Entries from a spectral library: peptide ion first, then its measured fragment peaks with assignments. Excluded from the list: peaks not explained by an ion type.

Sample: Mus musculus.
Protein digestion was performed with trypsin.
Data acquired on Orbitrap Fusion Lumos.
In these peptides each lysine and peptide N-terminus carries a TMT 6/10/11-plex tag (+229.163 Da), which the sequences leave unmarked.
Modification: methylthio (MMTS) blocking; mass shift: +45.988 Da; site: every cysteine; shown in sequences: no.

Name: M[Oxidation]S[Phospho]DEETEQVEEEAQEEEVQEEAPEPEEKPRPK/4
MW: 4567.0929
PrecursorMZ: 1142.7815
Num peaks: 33
102.055 17 immonium E
230.170 34 tag ion
231.097 16 int ET
240.098 14 int EQ-H2O
241.082 42 int EE-H2O
258.108 27 int EQ
259.092 36 int EE
370.125 30 int EEE-H2O
387.151 19 int QEE
388.135 19 int EEE
473.329 16 y(2)
542.374 17 y(5)^2+
606.895 17 y(6)^2+
719.943 71 y(8)^2+
726.482 26 y(4)
788.274 16 b(4)
832.990 100 y(10)^2+
868.509 49 y(11)^2+
917.315 33 b(5)
933.030 28 y(12)^2+
933.532 36 y(12)^2+ M+1
997.552 32 y(13)^2+
1000.353 26 b(6)-H2O
1018.364 15 b(6)
1053.072 29 y(14)-NH3^2+
1061.580 31 y(14)^2+
1062.083 45 y(14)^2+ M+1
1083.741 16 y(5)
1111.114 17 y(15)^2+
1111.616 29 y(15)^2+ M+1
1147.407 16 b(7)
1275.463 23 b(8)
1438.876 21 y(8)
Confidence: 99%